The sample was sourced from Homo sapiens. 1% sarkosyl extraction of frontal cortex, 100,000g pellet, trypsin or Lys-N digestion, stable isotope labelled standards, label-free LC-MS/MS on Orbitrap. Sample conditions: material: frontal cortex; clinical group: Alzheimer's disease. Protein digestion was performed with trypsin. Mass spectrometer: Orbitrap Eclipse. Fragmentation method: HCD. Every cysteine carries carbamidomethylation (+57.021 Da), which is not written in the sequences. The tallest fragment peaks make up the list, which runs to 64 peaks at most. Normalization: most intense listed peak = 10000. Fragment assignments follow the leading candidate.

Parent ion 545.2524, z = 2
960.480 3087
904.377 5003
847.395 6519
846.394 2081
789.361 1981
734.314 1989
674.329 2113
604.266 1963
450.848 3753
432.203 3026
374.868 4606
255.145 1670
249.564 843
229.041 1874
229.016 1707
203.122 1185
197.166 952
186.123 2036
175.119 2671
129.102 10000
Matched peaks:
* 175.119 = y1
* 432.203 = y3
* 674.329 = y5
* 789.361 = y6
* 904.377 = y7
* 186.123 = b2
Best hit: GKDDEIPCR - 99%
Chemical formula: C43H72N14O17S
Error: -1.7 ppm
Share of listed intensity explained: 28%
Bonds covered: 5 of 8
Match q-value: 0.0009
Species: Homo sapiens
Measured neutral mass: 1088.490 Da